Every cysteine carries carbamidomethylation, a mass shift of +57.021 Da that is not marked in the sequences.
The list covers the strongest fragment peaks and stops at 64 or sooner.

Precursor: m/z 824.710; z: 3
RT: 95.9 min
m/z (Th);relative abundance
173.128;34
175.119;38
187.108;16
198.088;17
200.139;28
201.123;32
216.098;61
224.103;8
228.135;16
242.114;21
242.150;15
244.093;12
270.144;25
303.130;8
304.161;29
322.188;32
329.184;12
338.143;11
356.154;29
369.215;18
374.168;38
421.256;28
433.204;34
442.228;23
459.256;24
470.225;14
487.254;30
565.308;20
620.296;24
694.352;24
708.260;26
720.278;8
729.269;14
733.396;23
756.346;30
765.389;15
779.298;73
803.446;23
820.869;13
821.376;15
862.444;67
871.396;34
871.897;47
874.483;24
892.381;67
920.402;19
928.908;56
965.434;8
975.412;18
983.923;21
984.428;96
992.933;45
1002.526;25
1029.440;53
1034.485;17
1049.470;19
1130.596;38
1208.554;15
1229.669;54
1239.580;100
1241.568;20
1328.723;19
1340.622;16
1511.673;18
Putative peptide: ASTNIQDTEGNTPLHLACDEER via the M+1 peak
How sure: 0.90
Mods: only the fixed ones
Formula: C99H159N31O41S
Share of listed intensity explained: 66%
Protein's organism: Homo sapiens
Residues the ladder does not order: A1-N4, G10-N11, P13-L14, C18-D19
Matched peaks: {"1239.580": "y10", "984.428": "y17-NH3(2+)", "779.298": "y6", "892.381": "y7", "216.098": "internal TN", "928.908": "y16(2+)", "1029.440": "y8", "871.897": "y15(2+) isotope", "992.933": "y17(2+)", "374.168": "b4", "175.119": "y1", "871.396": "y15(2+)", "433.204": "y3", "322.188": "internal HLA", "487.254": "b5", "756.346": "y13(2+)", "356.154": "b4-H2O", "304.161": "y2", "200.139": "internal NI-CO", "708.260": "y5", "459.256": "a5", "620.296": "y10(2+)", "242.114": "b3-H2O", "983.923": "y17-H2O(2+)", "920.402": "y16-NH3(2+)", "1049.470": "y18(2+)", "1511.673": "y13", "198.088": "internal TN-H2O", "1340.622": "y11", "228.135": "internal NI", "242.150": "internal IQ", "821.376": "y14(2+) isotope", "470.225": "b5-NH3", "820.869": "y14(2+)", "244.093": "internal QD", "329.184": "internal TNI", "303.130": "internal STN"}

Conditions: Species of origin: Homo sapiens. Sample conditions: strain: OVISE; material: cultured cells; genotype: ARID1A mutant with tet-inducible wild-type ARID1A; treatment: vehicle (DMSO); time: 96 h; medium: RPMI 1640 with 10% fetal calf serum. Protease used: trypsin. Peptides were fragmented with HCD.